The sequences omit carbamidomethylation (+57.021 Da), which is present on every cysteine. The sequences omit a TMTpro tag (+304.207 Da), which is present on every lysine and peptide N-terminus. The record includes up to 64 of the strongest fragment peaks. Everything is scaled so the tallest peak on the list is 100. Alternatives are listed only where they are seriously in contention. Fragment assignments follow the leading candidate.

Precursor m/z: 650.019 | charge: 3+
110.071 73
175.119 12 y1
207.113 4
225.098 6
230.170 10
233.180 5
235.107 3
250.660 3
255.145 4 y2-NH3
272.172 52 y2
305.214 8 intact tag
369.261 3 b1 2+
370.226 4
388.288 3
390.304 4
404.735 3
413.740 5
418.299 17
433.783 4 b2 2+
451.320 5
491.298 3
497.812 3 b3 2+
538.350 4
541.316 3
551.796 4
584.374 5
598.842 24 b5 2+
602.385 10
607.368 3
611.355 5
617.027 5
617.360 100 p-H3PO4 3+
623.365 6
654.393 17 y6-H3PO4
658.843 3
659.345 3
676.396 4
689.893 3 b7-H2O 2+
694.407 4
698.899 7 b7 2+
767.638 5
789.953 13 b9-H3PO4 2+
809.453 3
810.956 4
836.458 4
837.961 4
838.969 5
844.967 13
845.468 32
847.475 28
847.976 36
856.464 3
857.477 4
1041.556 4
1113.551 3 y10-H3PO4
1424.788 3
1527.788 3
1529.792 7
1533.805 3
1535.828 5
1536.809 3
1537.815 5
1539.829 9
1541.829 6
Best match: KEQSDISIS(ph)PR - 95%
Molecular formula: C68[13C]14H141N18[15N]4O29P
Monoisotopic mass: 1947.0324 Da
Cleavages seen: 7 of 10
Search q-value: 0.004
Protein match: Arginine/serine-rich coiled-coil protein 2 (Rsrc2, S4R2L4)
Protein positions: 24-34
Observed mass: 1947.035 Da
Order taken from the database: S4-D5, I6-S7, I8-S9

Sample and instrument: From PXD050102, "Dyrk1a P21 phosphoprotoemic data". The sample under study is from Mus musculus. Sample conditions: material: whole brain; time: postnatal day 21; extract: phosphopeptide immunoaffinity enrichment. Enzymatic digestion was performed using trypsin. Mass spectrometer Orbitrap Fusion, fragmentation HCD.